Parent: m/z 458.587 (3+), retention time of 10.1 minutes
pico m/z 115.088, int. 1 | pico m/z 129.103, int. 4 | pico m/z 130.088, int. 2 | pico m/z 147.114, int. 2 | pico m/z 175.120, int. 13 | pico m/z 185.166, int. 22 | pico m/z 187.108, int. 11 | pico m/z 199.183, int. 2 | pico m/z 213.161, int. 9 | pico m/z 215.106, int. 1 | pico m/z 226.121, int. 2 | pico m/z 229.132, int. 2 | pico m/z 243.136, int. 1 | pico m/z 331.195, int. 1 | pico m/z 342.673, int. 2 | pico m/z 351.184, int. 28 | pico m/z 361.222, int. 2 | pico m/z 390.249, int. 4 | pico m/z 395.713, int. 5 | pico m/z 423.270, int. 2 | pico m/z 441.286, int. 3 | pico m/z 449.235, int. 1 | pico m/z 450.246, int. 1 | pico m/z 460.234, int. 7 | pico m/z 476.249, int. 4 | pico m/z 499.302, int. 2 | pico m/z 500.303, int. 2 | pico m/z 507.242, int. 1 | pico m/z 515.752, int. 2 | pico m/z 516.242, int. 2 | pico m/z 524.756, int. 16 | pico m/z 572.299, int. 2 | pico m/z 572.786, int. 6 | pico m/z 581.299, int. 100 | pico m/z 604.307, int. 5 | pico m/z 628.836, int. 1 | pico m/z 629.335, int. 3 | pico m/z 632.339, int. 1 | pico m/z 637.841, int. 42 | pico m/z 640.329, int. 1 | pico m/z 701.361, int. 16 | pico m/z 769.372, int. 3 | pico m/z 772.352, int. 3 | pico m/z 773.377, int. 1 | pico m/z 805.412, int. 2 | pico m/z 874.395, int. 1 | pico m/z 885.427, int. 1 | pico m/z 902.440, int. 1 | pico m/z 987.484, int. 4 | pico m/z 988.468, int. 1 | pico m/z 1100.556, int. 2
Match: VLLEEERDSKR [almost certain]
PTMs: none | Chemical formula: C57H100N18O21 | Monoisotopic mass: 1372.7310 Da | Matched intensity: 66% | Cleavages seen: 8 of 10 | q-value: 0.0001 | From protein: Small ribosomal subunit protein bS1 (rpsA, Q726F8) | Location: 188-198 | Taxon: Nitratidesulfovibrio vulgaris | Measured neutral mass: 1372.739 Da
Peak identities: {"y9^2+": 581.30, "y10^2+": 637.84, "a2": 185.17, "y8^2+": 524.76, "y1": 175.12, "b2": 213.16, "y7^2+": 460.23, "y9-NH3^2+": 572.79, "y6^2+": 395.71, "y3": 390.25, "y8-NH3^2+": 516.24, "y9-H2O^2+": 572.30, "y8-H2O^2+": 515.75, "y5^2+": 331.20, "int(LE)": 243.14, "y10-H2O^2+": 628.84, "y7-NH3": 902.44}
Looks chimeric with: DVPQDSVR (2+), giving y3 361.22, y4 476.25, y5 604.31, y6 701.36

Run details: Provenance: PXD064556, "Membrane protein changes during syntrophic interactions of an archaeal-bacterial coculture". Species in the dataset: Nitratidesulfovibrio vulgaris str. Hildenborough and Methanococcus maripaludis S2. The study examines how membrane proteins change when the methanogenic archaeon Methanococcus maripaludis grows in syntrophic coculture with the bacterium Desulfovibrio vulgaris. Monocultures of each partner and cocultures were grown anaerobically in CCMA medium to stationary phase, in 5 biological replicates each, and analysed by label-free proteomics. Sample conditions: material: whole cells; medium: CCMA medium, anaerobic, 37 °C; time: stationary phase. The sample was digested using trypsin. Acquisition details: instrument Orbitrap Exploris 480, fragmentation HCD.